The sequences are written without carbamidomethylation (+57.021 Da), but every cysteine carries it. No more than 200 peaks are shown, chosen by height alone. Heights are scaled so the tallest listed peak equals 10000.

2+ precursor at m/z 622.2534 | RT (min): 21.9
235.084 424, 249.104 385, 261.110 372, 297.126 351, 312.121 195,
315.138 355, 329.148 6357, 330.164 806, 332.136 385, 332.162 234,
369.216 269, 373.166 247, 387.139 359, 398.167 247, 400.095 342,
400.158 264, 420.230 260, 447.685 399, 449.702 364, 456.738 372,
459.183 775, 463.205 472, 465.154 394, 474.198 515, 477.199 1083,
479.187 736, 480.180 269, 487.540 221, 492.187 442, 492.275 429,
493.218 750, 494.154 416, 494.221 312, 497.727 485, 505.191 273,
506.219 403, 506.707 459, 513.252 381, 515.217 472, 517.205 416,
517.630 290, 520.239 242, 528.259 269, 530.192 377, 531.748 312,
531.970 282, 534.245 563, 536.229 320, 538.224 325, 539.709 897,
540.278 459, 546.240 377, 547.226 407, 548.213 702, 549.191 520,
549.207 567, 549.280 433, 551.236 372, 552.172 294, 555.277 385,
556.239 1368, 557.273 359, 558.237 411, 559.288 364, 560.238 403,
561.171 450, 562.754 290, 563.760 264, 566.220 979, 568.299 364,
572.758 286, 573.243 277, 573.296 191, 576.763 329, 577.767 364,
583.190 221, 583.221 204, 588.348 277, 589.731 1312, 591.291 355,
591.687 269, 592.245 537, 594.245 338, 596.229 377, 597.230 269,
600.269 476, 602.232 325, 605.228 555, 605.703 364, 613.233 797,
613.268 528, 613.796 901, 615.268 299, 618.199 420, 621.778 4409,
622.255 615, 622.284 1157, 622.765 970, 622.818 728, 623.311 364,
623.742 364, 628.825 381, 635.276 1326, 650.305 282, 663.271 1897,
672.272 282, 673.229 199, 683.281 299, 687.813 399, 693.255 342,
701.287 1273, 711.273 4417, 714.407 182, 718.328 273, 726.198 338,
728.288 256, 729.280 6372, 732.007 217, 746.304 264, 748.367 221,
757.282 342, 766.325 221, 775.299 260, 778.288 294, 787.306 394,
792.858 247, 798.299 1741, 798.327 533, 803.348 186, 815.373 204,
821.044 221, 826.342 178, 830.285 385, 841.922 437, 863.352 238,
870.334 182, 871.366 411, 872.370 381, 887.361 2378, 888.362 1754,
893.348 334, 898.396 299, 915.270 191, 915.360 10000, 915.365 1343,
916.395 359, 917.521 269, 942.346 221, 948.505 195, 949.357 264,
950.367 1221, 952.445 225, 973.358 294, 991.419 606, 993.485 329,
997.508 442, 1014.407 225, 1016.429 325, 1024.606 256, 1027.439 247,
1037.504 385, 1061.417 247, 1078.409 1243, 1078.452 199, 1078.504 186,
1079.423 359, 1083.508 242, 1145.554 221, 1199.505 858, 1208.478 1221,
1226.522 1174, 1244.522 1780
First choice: DHPESYWYF (prob. 0.99)
Calculated monoisotopic mass: 1242.4982 Da
Precursor mass error: -4.8 ppm
Backbone bonds with an ion: 6 of 8
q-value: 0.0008
Taxon: Akkermansia muciniphila
Residues the ladder does not order: D1-H2, P3-E4
Fragment matches:
329.148  y2 +YF
515.217  y3 +W
991.419  y7
479.187  b4
566.220  b5 +S
729.280  b6 +Y
915.365  b7 +W
1078.409  b8 +Y
539.709  b8++
235.084  b2-H2O
332.136  b3-H2O
548.213  b5-H2O
711.273  b6-H2O
538.224  a5
701.287  a6
887.361  a7
622.255  precursor++
477.199  internal PESY
663.271  internal PESYW
826.342  internal PESYWY
888.362  a7 isotope

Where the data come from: Taxon: Akkermansia muciniphila ATCC BAA-835. The sample: strain: ATCC BAA-835; treatment: monoculture; medium: BHI base medium; material: cell pellet; time: 24 h. Digestion was done with trypsin. Run on timsTOF Pro.